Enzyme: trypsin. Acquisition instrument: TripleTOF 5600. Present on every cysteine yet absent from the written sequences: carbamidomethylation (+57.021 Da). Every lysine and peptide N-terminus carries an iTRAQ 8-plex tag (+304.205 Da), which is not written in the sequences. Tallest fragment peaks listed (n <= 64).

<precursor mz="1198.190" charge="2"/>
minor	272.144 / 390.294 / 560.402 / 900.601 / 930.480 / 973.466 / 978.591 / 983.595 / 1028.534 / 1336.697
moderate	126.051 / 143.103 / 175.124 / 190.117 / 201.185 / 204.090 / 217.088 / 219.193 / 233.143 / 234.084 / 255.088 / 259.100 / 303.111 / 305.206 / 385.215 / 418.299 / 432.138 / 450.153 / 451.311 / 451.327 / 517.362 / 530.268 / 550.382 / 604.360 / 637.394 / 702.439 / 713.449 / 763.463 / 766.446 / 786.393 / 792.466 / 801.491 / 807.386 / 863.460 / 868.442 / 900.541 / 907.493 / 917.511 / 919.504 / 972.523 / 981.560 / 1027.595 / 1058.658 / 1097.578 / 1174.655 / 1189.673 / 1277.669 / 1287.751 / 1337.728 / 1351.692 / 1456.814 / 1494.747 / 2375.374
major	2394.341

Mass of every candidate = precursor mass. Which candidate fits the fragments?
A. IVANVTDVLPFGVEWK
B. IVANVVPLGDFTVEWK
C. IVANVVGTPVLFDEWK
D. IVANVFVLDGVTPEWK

Candidate C. The number of matched b and y ions is 7 for A, 8 for B, 11 for C and 8 for D.

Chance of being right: 0.99
What each peak is: 451.311 -> y1 | 637.394 -> y2 | 766.446 -> y3 | 1028.534 -> y5 | 1337.728 -> y8 | 418.299 -> b1 | 517.362 -> b2 | 702.439 -> b4 | 801.491 -> b5 | 900.601 -> b6 | 1058.658 -> b8 | 863.460 -> y4-18 | 390.294 -> a1 | 560.402 -> a3 | 1189.673 -> precursor-17^2 | 305.206 -> cleaved tag